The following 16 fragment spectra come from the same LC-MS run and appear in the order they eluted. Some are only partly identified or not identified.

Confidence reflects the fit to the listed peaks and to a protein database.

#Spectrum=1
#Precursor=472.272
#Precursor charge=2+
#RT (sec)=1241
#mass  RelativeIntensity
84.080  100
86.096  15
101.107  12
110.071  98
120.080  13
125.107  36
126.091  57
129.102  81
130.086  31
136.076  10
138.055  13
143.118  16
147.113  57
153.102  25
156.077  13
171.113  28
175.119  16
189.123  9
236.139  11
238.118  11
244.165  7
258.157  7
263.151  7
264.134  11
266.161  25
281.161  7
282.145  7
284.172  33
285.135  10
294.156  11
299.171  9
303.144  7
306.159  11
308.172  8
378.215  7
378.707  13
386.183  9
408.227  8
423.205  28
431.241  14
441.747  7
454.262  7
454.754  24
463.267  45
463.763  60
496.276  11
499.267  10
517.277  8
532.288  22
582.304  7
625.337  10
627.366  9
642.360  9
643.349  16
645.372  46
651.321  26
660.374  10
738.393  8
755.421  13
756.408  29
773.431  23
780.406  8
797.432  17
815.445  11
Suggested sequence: (+42.01)-KQLTFHK (fairly confident)
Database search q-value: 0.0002
Ions assigned: 84.080 immonium K-NH3, 110.071 immonium H, 129.102 y1-H2O, 463.763 prec-NH3²⁺, 147.113 y1, 645.372 y5, 463.267 prec-H2O²⁺, 284.172 y2, 130.086 y1-NH3, 756.408 y6-NH3, 171.113 b1, 266.161 y2-H2O, 773.431 y6, 532.288 y4, 797.432 b6, 643.349 b5-NH3, 143.118 a1, 86.096 immonium L/I, 431.241 y3, 755.421 y6-H2O, 378.707 y6-NH3²⁺, 120.080 immonium F, 101.107 immonium K, 496.276 b4-NH3, 285.135 int FH, 660.374 b5, 499.267 int LTFH, 386.183 int TFH, 642.360 b5-H2O, 627.366 y5-H2O, 299.171 b2, 780.406 b6-NH3, 282.145 b2-NH3, 281.161 b2-H2O, 378.215 y6-H2O²⁺

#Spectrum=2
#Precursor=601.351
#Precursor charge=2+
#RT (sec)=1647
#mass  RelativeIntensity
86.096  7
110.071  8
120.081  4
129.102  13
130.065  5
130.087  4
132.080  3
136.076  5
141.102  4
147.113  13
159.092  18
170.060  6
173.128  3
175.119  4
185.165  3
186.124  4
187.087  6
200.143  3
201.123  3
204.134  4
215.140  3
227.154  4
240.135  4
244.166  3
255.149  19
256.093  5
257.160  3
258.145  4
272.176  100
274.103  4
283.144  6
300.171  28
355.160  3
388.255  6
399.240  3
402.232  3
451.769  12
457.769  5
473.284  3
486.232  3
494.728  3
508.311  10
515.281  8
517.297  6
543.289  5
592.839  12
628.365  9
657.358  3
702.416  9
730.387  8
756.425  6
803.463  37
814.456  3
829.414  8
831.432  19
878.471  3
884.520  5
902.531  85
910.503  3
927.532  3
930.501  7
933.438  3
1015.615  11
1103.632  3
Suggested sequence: WIVTK(+57.02)ELQK (leaning)
Ions assigned: 272.176 a2, 902.531 y7, 803.463 y6, 300.171 b2, 159.092 immonium W, 129.102 y1-H2O, 147.113 y1, 451.769 y7²⁺, 592.839 prec-NH3²⁺, 1015.615 y8, 508.311 y8²⁺, 702.416 y5, 515.281 int VTK(+57.02)E, 86.096 immonium L/I, 517.297 y4, 388.255 y3, 884.520 y7-H2O, 258.145 y2-NH3, 130.087 y1-NH3, 910.503 b7-NH3, 173.128 int VT-CO, 257.160 y2-H2O, 927.532 b7, 201.123 int VT, 402.232 y6²⁺, 399.240 b3

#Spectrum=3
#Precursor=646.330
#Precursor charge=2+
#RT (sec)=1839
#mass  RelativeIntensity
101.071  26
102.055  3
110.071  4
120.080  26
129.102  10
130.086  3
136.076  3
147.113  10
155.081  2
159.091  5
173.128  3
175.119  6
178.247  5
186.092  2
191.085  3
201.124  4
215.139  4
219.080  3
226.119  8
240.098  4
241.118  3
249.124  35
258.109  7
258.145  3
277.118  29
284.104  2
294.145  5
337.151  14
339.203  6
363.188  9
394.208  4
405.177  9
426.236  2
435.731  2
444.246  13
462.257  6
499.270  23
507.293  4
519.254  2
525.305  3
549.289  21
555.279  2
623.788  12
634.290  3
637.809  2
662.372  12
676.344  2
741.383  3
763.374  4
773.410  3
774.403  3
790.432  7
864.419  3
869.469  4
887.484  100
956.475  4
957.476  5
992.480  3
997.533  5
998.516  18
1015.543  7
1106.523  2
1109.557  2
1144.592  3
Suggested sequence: FEQPQLSVSEK (confident)
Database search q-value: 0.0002
Peptide ends: one end was not made by the enzyme
Ions assigned: 887.484 y8, 249.124 a2, 277.118 b2, 101.071 immonium Q, 120.080 immonium F, 499.270 y9-H2O²⁺, 549.289 y5, 998.516 y9-NH3, 444.246 y8²⁺, 662.372 y6, 147.113 y1, 129.102 y1-H2O, 405.177 b3, 363.188 y3, 226.119 int QP, 1015.543 y9, 790.432 y7, 258.109 int EQ, 339.203 int PQL, 462.257 y4, 997.533 y9-H2O, 869.469 y8-H2O, 240.098 int EQ-H2O, 201.124 int LS, 773.410 y7-NH3, 130.086 y1-NH3, 173.128 int LS-CO, 258.145 y2-H2O, 525.305 int PQLSV, 102.055 immonium E, 1144.592 y10, 426.236 int PQLS, 435.731 y8-NH3²⁺

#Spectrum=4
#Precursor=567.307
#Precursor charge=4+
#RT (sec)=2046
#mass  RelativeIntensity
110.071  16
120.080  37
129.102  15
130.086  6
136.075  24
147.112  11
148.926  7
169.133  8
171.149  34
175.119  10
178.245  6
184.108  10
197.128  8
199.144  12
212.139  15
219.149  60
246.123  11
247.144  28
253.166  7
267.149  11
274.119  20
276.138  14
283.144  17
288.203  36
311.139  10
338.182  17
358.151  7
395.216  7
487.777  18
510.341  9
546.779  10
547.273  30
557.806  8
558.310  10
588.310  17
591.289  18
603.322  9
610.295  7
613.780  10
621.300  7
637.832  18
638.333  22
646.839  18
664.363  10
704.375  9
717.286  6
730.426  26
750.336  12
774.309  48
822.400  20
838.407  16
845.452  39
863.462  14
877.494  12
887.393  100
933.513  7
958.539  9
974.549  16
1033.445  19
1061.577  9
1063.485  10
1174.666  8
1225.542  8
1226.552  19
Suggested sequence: M(+15.99)KPGEISHPVLSPFGYHIIK (leaning); or MKP(+15.99)GEISHPVLSPFGYHIIK (doubtful)
The site of the modification is ambiguous.
Ions assigned, taking the likeliest candidate: 120.080 immonium F, 730.426 y6, 136.075 immonium Y, 638.333 b12-H2O²⁺ isotope, 646.839 b12²⁺, 487.777 y8²⁺, 637.832 b12-H2O²⁺, 338.182 int ISH, 110.071 immonium H, 974.549 y8, 129.102 y1-H2O, 212.139 b2-CH4SO, 276.138 b2, 877.494 y7, 147.112 y1, 664.363 y18³⁺, 546.779 b10²⁺, 603.322 b11²⁺, 510.341 y4, 1061.577 y9, 1174.666 y10, 621.300 int PGEISH, 358.151 int GYH, 130.086 y1-NH3

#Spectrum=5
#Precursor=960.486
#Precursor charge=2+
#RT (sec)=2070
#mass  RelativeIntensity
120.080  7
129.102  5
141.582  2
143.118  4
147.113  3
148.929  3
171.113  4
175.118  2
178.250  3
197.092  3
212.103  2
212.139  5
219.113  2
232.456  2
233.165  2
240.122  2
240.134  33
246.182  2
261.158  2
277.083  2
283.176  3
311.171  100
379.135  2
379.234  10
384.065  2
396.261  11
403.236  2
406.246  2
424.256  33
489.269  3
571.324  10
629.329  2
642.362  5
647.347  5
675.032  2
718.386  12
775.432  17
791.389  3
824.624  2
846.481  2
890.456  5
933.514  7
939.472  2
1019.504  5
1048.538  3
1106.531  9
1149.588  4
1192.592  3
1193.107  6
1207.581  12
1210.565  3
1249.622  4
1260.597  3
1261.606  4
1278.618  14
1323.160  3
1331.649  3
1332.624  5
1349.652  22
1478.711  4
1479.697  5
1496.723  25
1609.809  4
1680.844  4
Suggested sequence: (+26.02)-VNAIFAATSEDGTKNEVK (fairly confident)
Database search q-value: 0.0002
Species: Prevotella intermedia
Ions assigned: 311.171 b3, 240.134 b2, 424.256 b4, 1496.723 y14, 1349.652 y13, 775.432 y7, 1278.618 y12, 1207.581 y11, 396.261 a4, 571.324 b5, 1106.531 y10, 120.080 immonium F, 1019.504 y9, 1479.697 y14-NH3, 890.456 y8, 1332.624 y13-NH3, 212.139 a2, 129.102 y1-H2O, 642.362 b6, 1609.809 y15, 1680.844 y16, 1261.606 y12-H2O isotope, 1478.711 y14-H2O, 283.176 a3, 489.269 y4, 147.113 y1, 1260.597 y12-H2O, 1331.649 y13-H2O, 406.246 b4-H2O, 261.158 int IF, 219.113 int FA, 246.182 y2, 403.236 int AIFA, 233.165 int IF-CO

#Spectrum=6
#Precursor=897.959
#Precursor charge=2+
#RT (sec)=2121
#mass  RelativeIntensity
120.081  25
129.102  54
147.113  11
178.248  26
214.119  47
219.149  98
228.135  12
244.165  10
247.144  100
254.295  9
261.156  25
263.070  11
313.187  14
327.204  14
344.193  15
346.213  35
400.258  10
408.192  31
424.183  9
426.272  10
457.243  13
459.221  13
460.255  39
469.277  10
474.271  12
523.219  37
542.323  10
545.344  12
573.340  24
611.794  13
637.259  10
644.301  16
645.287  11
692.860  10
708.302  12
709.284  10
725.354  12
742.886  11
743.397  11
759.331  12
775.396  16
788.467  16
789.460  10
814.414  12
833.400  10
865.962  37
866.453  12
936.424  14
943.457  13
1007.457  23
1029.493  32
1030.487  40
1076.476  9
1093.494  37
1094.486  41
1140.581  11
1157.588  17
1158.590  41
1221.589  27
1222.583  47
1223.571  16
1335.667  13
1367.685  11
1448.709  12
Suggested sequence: FVVNIKSALN(+0.98)ANDM(+15.99)NK (leaning); or FVVNIKSALNAN(+0.98)DM(+15.99)NK (doubtful)
The site of the modification is ambiguous.
Ions assigned, taking the likeliest candidate: 247.144 b2, 219.149 a2, 129.102 y1-H2O, 1222.583 y11, 214.119 int VN, 1094.486 y10, 1030.487 y10-CH4SO, 460.255 b4, 523.219 y4, 865.962 prec-CH4SO²⁺, 346.213 b3, 408.192 y3, 120.081 immonium F, 261.156 y2, 573.340 b5, 1007.457 y9, 644.301 y6-CH4SO, 788.467 b7, 344.193 y3-CH4SO, 327.204 int VNI, 313.187 int VVN, 936.424 y8, 1335.667 y12, 459.221 y4-CH4SO, 611.794 y11²⁺, 708.302 y6, 228.135 int NI, 759.331 y7-CH4SO, 545.344 a5, 725.354 y13²⁺, 263.070 int DM(+15.99), 147.113 y1, 637.259 y5, 400.258 int IKSA, 426.272 int VVNI, 1076.476 y10-H2O

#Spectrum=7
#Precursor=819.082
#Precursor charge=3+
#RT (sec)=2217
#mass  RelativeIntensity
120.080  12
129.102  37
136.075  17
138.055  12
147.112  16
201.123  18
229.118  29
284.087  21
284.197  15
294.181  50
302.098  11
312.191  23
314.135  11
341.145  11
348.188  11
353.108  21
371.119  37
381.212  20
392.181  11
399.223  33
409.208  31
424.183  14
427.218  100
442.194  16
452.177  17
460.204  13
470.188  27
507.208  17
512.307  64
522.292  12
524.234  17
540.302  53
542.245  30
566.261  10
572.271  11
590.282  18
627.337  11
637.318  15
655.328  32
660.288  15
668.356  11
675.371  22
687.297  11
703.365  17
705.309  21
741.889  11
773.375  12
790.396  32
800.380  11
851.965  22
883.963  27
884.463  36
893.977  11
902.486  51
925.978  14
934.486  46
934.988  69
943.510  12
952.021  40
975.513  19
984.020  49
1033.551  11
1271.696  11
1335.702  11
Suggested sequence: EGDSVVTGGGIFGTVKRIDM(+15.99)ASNK with an M+1 precursor (fairly confident)
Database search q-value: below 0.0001
Species: Prevotella intermedia
Ions assigned: 934.988 y18²⁺ isotope, 902.486 y18-CH4SO²⁺, 984.020 y19²⁺, 934.486 y18²⁺, 952.021 y19-CH4SO²⁺, 371.119 b4-H2O, 129.102 y1-H2O, 884.463 y17²⁺ isotope, 883.963 y17²⁺, 470.188 b5-H2O, 851.965 y17-CH4SO²⁺, 284.087 b3-H2O, 975.513 y19-NH3²⁺, 147.112 y1, 925.978 y18-NH3²⁺, 120.080 immonium F, 741.889 y13²⁺, 1335.702 y12, 1271.696 y12-CH4SO, 302.098 b3, 668.356 y12²⁺, 348.188 y3, 1033.551 y20²⁺, 341.145 y6²⁺, 566.261 y5

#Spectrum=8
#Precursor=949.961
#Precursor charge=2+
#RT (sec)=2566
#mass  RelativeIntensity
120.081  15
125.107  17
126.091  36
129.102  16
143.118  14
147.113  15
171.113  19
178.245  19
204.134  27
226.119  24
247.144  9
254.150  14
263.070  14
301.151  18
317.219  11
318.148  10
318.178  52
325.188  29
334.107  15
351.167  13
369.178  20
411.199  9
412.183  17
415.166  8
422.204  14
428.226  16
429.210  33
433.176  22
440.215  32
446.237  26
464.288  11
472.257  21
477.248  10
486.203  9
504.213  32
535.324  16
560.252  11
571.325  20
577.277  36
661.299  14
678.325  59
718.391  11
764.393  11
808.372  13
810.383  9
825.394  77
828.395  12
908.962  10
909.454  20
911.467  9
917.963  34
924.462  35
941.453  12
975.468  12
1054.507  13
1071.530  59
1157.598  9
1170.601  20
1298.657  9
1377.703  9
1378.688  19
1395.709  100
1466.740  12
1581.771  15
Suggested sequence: (+42.01)-KM(+15.99)DAPQVFVFTMQNGK (fairly confident)
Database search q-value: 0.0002
Ions assigned: 1395.709 y12, 825.394 y7, 678.325 y6, 1071.530 y9, 318.178 y3, 577.277 y5, 924.462 y8, 917.963 prec-CH4SO²⁺, 429.210 y4-NH3, 504.213 b4, 440.215 b4-CH4SO, 325.188 int PQV, 204.134 y2, 446.237 y4, 226.119 int PQ, 433.176 b3, 472.257 int PQVF, 369.178 b3-CH4SO, 1170.601 y10, 571.325 int PQVFV, 1378.688 y12-NH3, 171.113 b1, 301.151 y3-NH3, 412.183 int DAPQ, 129.102 y1-H2O, 428.226 y4-H2O, 120.081 immonium F, 334.107 int M(+15.99)DA, 147.113 y1, 143.118 a1, 263.070 int M(+15.99)D, 661.299 y6-NH3, 254.150 b2-CH4SO, 1054.507 y9-NH3, 808.372 y7-NH3, 828.395 b7, 1466.740 y13, 975.468 b8, 941.453 prec-NH3²⁺, 718.391 int PQVFVF, 560.252 y5-NH3, 764.393 b7-CH4SO, 318.148 b2, 1377.703 y12-H2O, 810.383 b7-H2O, 1298.657 y11, 911.467 b8-CH4SO, 1157.598 b10-CH4SO, 247.144 int VF, 486.203 b4-H2O, 415.166 b3-H2O

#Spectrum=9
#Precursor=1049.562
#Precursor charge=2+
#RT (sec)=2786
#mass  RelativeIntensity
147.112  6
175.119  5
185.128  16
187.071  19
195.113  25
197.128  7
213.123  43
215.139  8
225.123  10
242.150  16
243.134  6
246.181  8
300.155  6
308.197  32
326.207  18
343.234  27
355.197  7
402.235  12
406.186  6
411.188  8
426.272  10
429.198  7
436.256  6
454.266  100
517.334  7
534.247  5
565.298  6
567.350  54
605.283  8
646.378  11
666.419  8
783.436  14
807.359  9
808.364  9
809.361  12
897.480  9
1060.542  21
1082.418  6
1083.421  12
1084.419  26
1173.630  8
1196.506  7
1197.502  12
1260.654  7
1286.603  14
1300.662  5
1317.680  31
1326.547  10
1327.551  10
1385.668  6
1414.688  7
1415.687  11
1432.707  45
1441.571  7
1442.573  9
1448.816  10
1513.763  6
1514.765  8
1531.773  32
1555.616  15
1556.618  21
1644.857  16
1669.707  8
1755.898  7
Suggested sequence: (+26.02)-VSLQLVDGSIYNHEGTIVK (fairly confident)
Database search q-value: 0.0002
Ions assigned: 454.266 b4, 567.350 b5, 1432.707 y13, 213.123 b2, 308.197 b3-H2O, 1531.773 y14, 1317.680 y12, 195.113 b2-H2O, 1060.542 y9, 187.071 int EG, 326.207 b3, 242.150 int LQ, 185.128 a2, 1644.857 y15, 783.436 y7, 1415.687 y13-NH3, 646.378 y6, 426.272 a4, 897.480 y8, 666.419 b6, 1173.630 y10, 1514.765 y14-H2O isotope, 246.181 y2, 215.139 int TI, 1414.688 y13-H2O, 197.128 int TI-H2O, 1755.898 y16-NH3, 1260.654 y11, 517.334 y5, 147.112 y1, 1513.763 y14-H2O, 436.256 b4-H2O, 1300.662 y12-NH3

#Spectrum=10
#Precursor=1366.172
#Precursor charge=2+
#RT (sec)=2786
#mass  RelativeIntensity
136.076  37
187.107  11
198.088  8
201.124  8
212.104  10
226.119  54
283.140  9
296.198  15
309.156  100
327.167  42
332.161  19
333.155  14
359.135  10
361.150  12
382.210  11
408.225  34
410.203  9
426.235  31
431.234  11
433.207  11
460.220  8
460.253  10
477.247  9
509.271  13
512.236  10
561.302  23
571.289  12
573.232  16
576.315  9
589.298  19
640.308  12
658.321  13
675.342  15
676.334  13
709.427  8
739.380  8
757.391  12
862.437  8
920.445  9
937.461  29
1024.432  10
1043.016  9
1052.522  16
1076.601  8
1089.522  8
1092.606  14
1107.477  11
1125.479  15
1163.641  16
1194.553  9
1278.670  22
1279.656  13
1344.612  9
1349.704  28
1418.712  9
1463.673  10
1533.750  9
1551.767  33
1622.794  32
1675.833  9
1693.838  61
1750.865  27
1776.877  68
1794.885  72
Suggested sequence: LTVLTAAGIDHADASDAATPQTVYSVSG (fairly confident)
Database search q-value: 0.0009
Peptide ends: one end was not made by the enzyme
Ions assigned: 309.156 int TPQ-H2O, 1794.885 b19, 1776.877 b19-H2O, 1693.838 b18, 226.119 int PQ, 327.167 int TPQ, 136.076 immonium Y, 1551.767 b16, 1622.794 b17, 426.235 int PQTV, 937.461 y9, 1349.704 b14, 1278.670 b13, 589.298 int PQTVY, 1052.522 b22-NH3²⁺, 1163.641 b12, 296.198 b3-H2O, 1092.606 b11, 676.334 int PQTVYS, 187.107 int SV, 512.236 y5, 1675.833 b18-H2O, 1533.750 b16-H2O, 201.124 int TV, 709.427 b8-H2O

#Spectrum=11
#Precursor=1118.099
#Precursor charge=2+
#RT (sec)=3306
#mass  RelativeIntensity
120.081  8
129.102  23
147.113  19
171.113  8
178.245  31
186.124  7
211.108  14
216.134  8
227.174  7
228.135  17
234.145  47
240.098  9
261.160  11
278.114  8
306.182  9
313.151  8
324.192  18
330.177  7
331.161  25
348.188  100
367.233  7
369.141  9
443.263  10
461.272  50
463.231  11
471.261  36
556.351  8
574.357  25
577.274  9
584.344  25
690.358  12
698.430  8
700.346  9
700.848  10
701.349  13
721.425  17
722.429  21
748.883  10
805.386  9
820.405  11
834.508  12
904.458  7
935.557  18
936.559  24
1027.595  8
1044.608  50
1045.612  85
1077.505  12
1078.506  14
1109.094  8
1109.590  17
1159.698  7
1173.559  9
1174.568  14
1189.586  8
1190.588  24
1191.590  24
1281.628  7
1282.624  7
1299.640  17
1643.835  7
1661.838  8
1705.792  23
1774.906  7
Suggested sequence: no confident match

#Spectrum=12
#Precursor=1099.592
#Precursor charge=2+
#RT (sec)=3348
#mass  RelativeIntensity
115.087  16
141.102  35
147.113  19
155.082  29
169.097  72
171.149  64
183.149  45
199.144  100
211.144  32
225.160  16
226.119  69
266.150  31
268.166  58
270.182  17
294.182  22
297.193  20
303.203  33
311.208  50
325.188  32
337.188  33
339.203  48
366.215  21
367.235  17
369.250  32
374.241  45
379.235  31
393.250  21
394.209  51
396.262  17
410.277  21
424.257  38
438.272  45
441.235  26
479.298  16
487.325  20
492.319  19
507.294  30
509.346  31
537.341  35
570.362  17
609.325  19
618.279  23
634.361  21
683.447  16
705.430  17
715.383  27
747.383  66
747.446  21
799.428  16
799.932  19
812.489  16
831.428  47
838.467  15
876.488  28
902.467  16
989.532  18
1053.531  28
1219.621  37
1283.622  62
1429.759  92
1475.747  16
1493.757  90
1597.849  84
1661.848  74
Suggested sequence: VVIGPAPAPITEYELMIAGT(+27.99)K (doubtful); or VVIGPAPAPITEYELMIAGTK(+27.99) (doubtful)
The site of the modification is ambiguous.
Ions assigned, taking the likeliest candidate: 199.144 b2, 1493.757 y13, 1661.848 y15, 226.119 int GPA, 747.383 y13²⁺, 171.149 a2, 1283.622 y11, 268.166 int IGP, 339.203 int IGPA, 831.428 y15²⁺, 537.341 b6, 337.188 int PAPA, 369.250 b4, 266.150 int PAP, 509.346 a6, 379.235 int PAPI, 1053.531 y9, 441.235 int PITE, 609.325 int PAPITE, 147.113 y1, 367.235 int VIGP, 270.182 int VIG, 705.430 b8, 1475.747 y13-H2O

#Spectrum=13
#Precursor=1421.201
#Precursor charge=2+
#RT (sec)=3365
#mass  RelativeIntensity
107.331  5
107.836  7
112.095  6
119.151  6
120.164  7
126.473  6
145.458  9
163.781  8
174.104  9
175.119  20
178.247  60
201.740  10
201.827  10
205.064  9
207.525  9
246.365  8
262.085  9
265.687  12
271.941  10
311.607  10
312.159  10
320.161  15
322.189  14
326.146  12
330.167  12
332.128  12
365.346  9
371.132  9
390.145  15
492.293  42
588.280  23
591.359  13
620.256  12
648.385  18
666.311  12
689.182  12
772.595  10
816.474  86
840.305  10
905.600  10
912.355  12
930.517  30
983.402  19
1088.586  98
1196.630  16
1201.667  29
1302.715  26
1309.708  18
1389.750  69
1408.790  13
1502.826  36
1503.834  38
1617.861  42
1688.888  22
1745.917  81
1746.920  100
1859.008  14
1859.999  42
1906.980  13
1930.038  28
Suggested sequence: unknown

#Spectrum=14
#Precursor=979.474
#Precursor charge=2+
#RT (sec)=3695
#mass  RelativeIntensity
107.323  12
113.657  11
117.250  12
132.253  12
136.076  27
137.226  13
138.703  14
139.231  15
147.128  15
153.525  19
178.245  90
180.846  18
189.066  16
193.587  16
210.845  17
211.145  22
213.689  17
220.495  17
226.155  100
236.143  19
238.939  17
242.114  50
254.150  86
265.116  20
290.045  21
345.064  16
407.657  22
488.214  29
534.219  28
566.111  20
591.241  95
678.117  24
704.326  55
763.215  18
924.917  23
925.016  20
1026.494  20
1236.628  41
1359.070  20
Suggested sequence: none found

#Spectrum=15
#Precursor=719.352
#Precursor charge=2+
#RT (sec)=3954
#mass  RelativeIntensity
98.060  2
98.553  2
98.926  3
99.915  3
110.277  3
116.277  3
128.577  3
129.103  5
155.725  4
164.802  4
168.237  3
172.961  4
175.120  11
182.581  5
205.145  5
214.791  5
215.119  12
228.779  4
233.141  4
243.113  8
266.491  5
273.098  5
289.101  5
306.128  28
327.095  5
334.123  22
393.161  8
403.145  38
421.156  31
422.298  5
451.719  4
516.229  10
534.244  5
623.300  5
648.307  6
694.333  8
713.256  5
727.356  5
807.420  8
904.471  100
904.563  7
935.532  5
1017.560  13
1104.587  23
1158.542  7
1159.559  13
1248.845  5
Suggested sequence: (+26.02)-C(+57.02)FSIPIAWFDR (fairly confident)
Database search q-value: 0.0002
Ions assigned: 904.471 y7, 403.145 b3-H2O, 421.156 b3, 306.128 a2, 1104.587 y9, 334.123 b2, 1017.560 y8, 175.120 y1, 516.229 b4-H2O, 393.161 a3, 694.333 y5, 807.420 y6, 534.244 b4, 623.300 y4

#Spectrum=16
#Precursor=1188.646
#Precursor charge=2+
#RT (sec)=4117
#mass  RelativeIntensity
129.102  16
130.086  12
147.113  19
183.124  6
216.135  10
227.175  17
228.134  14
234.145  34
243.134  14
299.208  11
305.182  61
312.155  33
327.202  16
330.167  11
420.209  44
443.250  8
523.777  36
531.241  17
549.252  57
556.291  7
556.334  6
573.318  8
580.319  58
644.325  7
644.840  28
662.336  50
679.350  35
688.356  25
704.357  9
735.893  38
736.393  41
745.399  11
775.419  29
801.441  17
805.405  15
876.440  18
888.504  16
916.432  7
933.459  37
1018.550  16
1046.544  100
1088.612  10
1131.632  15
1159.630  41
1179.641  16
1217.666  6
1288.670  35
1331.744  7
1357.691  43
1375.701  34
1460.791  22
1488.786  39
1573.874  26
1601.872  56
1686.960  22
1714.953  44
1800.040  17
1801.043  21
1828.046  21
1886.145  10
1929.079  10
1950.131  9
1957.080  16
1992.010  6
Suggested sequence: (+26.02)-RLYNMTAGIIESLLLIEDASK (doubtful); or (+26.02)-RLYNMTAGIIESLLLLEDASK (doubtful)
The sequence fits with Ile and with Leu.
Ions assigned, taking the likeliest candidate: 1046.544 b9, 305.182 y3, 580.319 b10²⁺, 549.252 y5, 1601.872 b14, 662.336 y6, 420.209 y4, 1714.953 b15, 1357.691 b12-H2O, 736.393 b13-H2O²⁺ isotope, 1159.630 b10, 1488.786 b13, 735.893 b13-H2O²⁺, 933.459 b8, 1288.670 b11, 679.350 b12-H2O²⁺, 1375.701 b12, 234.145 y2, 312.155 int IES-H2O, 775.419 y7, 644.840 b11²⁺, 1573.874 a14, 688.356 b12²⁺, 1460.791 a13, 1686.960 a15, 1828.046 b16, 1801.043 a16 isotope, 147.113 y1, 876.440 b7, 1800.040 a16, 531.241 y5-H2O, 227.175 int II, 801.441 b14²⁺, 129.102 y1-H2O, 1957.080 b17, 888.504 y8, 1179.641 prec-H2O²⁺, 1018.550 a9, 1131.632 a10, 805.405 b6, 243.134 int IE, 130.086 y1-NH3, 330.167 int IES, 216.135 y2-H2O, 1088.612 y10, 1929.079 a17, 704.357 b5, 443.250 int IIES, 573.318 b4, 916.432 b8-NH3, 644.325 y6-H2O, 556.291 b4-NH3, 183.124 b1, 1217.666 y11

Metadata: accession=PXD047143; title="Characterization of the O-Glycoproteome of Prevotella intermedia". Source organism: Prevotella intermedia ATCC 25611 = DSM 20706. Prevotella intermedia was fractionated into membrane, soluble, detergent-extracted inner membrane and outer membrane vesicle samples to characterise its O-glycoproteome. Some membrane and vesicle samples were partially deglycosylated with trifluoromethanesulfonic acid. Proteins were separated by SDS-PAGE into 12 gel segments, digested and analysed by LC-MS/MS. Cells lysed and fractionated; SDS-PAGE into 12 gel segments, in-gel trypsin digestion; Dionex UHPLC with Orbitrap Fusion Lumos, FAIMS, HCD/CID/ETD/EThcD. Experimental condition: strain: ATCC 25611. Proteins were cut into peptides with trypsin. Data were collected on Orbitrap Fusion Lumos.